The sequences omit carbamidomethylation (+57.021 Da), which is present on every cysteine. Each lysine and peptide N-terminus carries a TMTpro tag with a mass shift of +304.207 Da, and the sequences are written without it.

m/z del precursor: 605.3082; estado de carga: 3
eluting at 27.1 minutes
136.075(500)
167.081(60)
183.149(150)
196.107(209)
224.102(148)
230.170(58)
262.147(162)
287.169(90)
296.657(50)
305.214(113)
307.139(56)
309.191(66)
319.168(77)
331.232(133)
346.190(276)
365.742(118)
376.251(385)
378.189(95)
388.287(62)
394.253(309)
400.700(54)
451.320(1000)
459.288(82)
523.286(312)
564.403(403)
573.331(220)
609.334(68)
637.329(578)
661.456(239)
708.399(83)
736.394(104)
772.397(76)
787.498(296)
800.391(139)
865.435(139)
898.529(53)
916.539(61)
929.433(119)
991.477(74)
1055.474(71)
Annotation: 451.320 y1, 564.403 y2, 661.456 y3, 331.232 y3(2+), 376.251 b1, 523.286 b2, 637.329 b3, 800.391 b4, 929.433 b5, 365.742 y4-H3PO4(2+), 787.498 y5-H3PO4, 394.253 y5-H3PO4(2+), 916.539 y6-H3PO4, 459.288 b2-CH4SO, 573.331 b3-CH4SO, 736.394 b4-CH4SO, 865.435 b5-CH4SO, 1055.474 b7-H3PO4, 609.334 a3, 772.397 a4, 136.075 Y immonium, 305.214 intact tag
Peptide call: AM[Oxidation]NYEGS[Phospho]PIK
How sure: firm, 99%
Modifications: oxidation on M2 and phosphorylation on S7
Formula: C64[13C]14H127N14[15N]4O26PS
Theoretical neutral mass: 1812.8978 Da
Intensity explained: 75%
Bonds covered: 8 of 9
Species: Homo sapiens
Neutral mass: 1812.903 Da
Peptide ends: one end was not made by the enzyme
Residues the ladder does not order: G6-S7

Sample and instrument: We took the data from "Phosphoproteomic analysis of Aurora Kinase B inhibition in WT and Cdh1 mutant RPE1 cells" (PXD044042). Sample origin: Homo sapiens. The digestion used trypsin. Spectra were recorded on Orbitrap Eclipse using HCD fragmentation.